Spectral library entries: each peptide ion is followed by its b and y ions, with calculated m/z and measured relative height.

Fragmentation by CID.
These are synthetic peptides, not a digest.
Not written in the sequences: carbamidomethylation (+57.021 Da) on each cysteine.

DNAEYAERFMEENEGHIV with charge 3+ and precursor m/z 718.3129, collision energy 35
230.08 = 10 b2
231.17 = 4 y2
301.11 = 10 b3
368.23 = 6 y3
399.19 = 2 y7++
425.25 = 19 y4
430.16 = 12 b4
463.71 = 2 y8++
475.20 = 12 b8++
529.23 = 6 y9++
548.74 = 10 b9++
554.29 = 8 y5
593.22 = 12 b5
602.77 = 33 y10++
614.26 = 19 b10++
664.26 = 10 b6
668.34 = 27 y6
678.78 = 31 b11++
680.82 = 19 y11++
743.30 = 10 b12++
745.34 = 25 y12++
780.86 = 65 y13++
793.30 = 4 b7
797.38 = 17 y7
800.32 = 8 b13++
862.39 = 100 y14++
864.84 = 44 b14++
893.35 = 8 b15++
926.42 = 62 y8
949.40 = 8 b8
961.88 = 8 b16++
962.43 = 85 y16++
1018.43 = 46 b17++
1019.45 = 31 y17++
1057.46 = 8 y9
1096.47 = 10 b9
1204.53 = 4 y10
1227.51 = 6 b10

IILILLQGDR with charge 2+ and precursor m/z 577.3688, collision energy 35
175.12 = 4 y1
227.18 = 42 b2
290.15 = 9 y2
294.66 = 1 y5++
340.26 = 34 b3
347.17 = 57 y3
407.74 = 2 y7++
453.34 = 43 b4
464.28 = 23 y8++
475.23 = 51 y4
520.83 = 7 y9++
566.43 = 47 b5
588.31 = 67 y5
679.51 = 40 b6
701.39 = 68 y6
807.57 = 41 b7
814.48 = 40 y7
864.59 = 11 b8
927.56 = 100 y8
979.62 = 6 b9
1040.65 = 3 y9

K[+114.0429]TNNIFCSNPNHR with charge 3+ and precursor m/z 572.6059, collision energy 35
175.12 = 5 y1
262.14 = 16 y4++
286.64 = 2 b4++
312.18 = 13 y2
319.16 = 4 y5++
343.19 = 5 b5++
344.19 = 11 b2
362.68 = 10 y6++
416.72 = 5 b6++
426.22 = 7 y3
442.69 = 26 y7++
458.24 = 7 b3
496.73 = 7 b7++
516.23 = 32 y8++
523.27 = 100 y4
540.25 = 6 b8++
597.27 = 3 b9++
629.79 = 9 y10++
637.32 = 23 y5
645.80 = 5 b10++
685.36 = 44 b5
686.81 = 98 y11++
702.82 = 1 b11++
724.35 = 43 y6
737.34 = 20 y12++
771.35 = 10 b12++
832.43 = 21 b6
884.38 = 31 y7
992.46 = 4 b7
1031.45 = 11 y8
1079.49 = 2 b8
1193.54 = 4 b9

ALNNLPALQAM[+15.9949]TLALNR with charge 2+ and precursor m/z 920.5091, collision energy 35
289.16 = 4 y2
402.25 = 10 y3
413.21 = 6 b4
473.28 = 17 y4
526.30 = 28 b5
586.37 = 3 y5
623.35 = 1 b6
657.86 = 8 y12++
687.41 = 7 y6
694.39 = 2 b7
714.41 = 3 y13++
771.43 = 3 y14++
807.47 = 8 b8
828.45 = 8 y15++
834.45 = 5 y7
884.99 = 3 y16++
905.49 = 15 y8
935.53 = 2 b9
1006.57 = 3 b10
1033.55 = 18 y9
1146.63 = 9 y10
1153.60 = 4 b11
1217.67 = 2 y11
1254.65 = 3 b12
1314.72 = 100 y12
1367.74 = 9 b13
1427.80 = 2 y13
1438.77 = 5 b14
1551.86 = 6 b15
1665.90 = 2 b16

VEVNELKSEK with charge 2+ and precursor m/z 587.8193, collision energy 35
229.12 = 28 b2
276.16 = 2 y2
328.19 = 5 b3
363.19 = 22 y3
424.23 = 6 y7++
442.23 = 2 b4
473.76 = 100 y8++
491.28 = 11 y4
538.29 = 33 y9++
571.27 = 7 b5
604.37 = 18 y5
684.36 = 7 b6
733.41 = 16 y6
812.45 = 4 b7
847.45 = 51 y7
899.48 = 3 b8
946.52 = 60 y8
1028.53 = 12 b9
1075.56 = 4 y9

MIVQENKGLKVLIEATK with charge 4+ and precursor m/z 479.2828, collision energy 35
245.13 = 7 b2
281.17 = 1 y5++
319.20 = 4 y3
337.71 = 1 y6++
344.20 = 2 b3
387.24 = 1 y7++
414.24 = 2 b11+++
422.22 = 4 b7++
438.61 = 7 y12+++
448.24 = 10 y4
451.29 = 24 y8++
451.94 = 10 b12+++
472.26 = 1 b4
489.63 = 1 b13+++
507.83 = 2 y9++
524.31 = 6 y14+++
532.64 = 3 b14+++
536.34 = 9 y10++
556.32 = 1 b15+++
557.33 = 100 y15+++
561.32 = 8 y5
571.32 = 2 b10++
595.03 = 15 y16+++
600.39 = 3 y11++
601.30 = 7 b5
620.86 = 3 b11++
657.41 = 2 y12++
674.41 = 3 y6
677.40 = 8 b12++
721.93 = 3 y13++
733.94 = 1 b13++
773.48 = 2 y7
785.96 = 4 y14++

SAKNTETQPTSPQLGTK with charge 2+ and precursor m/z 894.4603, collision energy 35
305.18 = 3 y3
401.21 = 4 b4
418.27 = 3 y4
502.26 = 2 b5
631.30 = 8 b6
643.38 = 26 y6
685.83 = 4 b13++
730.41 = 11 y7
732.35 = 5 b7
815.43 = 22 y15++
821.41 = 2 b16++
831.46 = 3 y8
860.41 = 30 b8
928.51 = 100 y9
957.46 = 1 b9
1056.57 = 8 y10
1058.51 = 4 b10
1145.54 = 11 b11
1157.62 = 26 y11
1286.66 = 9 y12
1370.65 = 3 b13
1387.71 = 10 y13
1483.74 = 7 b14
1501.75 = 10 y14
1540.76 = 1 b15

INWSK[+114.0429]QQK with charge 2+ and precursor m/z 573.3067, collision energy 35
228.13 = 34 b2
275.17 = 7 y2
366.70 = 2 y5++
372.20 = 2 b5++
403.23 = 12 y3
414.21 = 23 b3
436.22 = 1 b6++
459.74 = 81 y6++
500.25 = 9 b7++
501.25 = 11 b4
516.76 = 87 y7++
645.37 = 27 y4
732.40 = 82 y5
743.38 = 13 b5
871.44 = 15 b6
918.48 = 100 y6
999.50 = 20 b7
1032.52 = 6 y7

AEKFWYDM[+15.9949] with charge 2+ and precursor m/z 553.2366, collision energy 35
166.05 = 11 y1
201.09 = 26 b2
281.08 = 51 y2
329.18 = 26 b3
444.14 = 100 y3
453.20 = 10 y6++
470.71 = 2 b7++
476.25 = 34 b4
517.72 = 18 y7++
630.22 = 44 y4
662.33 = 93 b5
777.29 = 82 y5
825.39 = 54 b6
905.39 = 76 y6
940.42 = 34 b7
1034.43 = 1 y7

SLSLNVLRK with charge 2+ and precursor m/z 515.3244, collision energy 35
201.12 = 15 b2
288.16 = 13 b3
303.21 = 9 y2
315.21 = 6 y5++
371.75 = 9 y6++
401.24 = 5 b4
415.27 = 100 y7++
416.30 = 20 y3
442.27 = 3 b8++
471.81 = 8 y8++
614.35 = 5 b6
629.41 = 50 y5
742.49 = 21 y6
829.53 = 60 y7
883.54 = 13 b8

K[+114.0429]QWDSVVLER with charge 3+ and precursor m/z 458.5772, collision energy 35
175.12 = 6 y1
209.13 = 3 y3++
258.66 = 49 y4++
304.16 = 21 y2
308.19 = 9 y5++
336.66 = 4 b4++
351.71 = 4 y6++
371.20 = 14 b2
380.17 = 7 b5++
409.22 = 2 y7++
417.25 = 65 y3
429.71 = 92 b6++
479.24 = 50 b7++
502.26 = 4 y8++
516.31 = 100 y4
535.79 = 16 b8++
557.28 = 25 b3
566.29 = 5 y9++
600.31 = 9 b9++
615.38 = 7 y5
672.31 = 3 b4
702.41 = 2 y6
759.34 = 8 b5
858.41 = 21 b6
957.48 = 1 b7